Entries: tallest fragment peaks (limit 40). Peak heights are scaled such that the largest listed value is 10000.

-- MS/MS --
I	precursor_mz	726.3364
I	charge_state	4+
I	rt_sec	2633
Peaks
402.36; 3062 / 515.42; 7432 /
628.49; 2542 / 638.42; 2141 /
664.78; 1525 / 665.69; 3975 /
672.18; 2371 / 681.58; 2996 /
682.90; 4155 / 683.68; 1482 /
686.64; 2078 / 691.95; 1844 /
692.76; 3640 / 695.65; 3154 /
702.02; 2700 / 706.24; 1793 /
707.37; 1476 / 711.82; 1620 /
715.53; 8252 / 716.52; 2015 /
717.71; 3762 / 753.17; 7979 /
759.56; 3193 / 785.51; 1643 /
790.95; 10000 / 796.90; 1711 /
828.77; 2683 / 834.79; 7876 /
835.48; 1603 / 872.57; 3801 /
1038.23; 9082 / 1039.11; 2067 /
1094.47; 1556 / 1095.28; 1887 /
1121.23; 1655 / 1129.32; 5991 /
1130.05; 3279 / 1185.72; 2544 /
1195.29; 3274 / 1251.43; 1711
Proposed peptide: C[Carbamidomethyl]C[Carbamidomethyl]TKPESERM[Oxidation]PC[Propionamide]TEDYLSLILNR
Est. probability: 30%
Close rivals: something else, probability 70%
Precursor neutral mass: 2901.316 Da
Labelled peaks: 1038.23 is b16(2+), 715.53 is y6, 834.79 is b20(3+) or b13(2+), 515.42 is y4, 402.36 is y3, 1185.72 is b19-18(2+), 628.49 is y5, 716.52 is y6 isotope, 796.90 is b19(3+), 1251.43 is b20(2+), 785.51 is y19(3+), 1094.47 is b17(2+)

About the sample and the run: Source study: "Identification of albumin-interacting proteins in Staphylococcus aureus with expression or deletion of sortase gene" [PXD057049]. Species sampled: Staphylococcus aureus. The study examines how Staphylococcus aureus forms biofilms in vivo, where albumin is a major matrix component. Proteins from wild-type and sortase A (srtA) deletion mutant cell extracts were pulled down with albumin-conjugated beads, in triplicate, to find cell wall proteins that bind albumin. Sample conditions: genotype: srtA deletion; treatment: albumin bait; extract: albumin pull-down. The peptides come from proteins digested with trypsin. Instrument and fragmentation method: LTQ Orbitrap Elite, CID. MS2 resolution: low (0.5 m/z tolerance).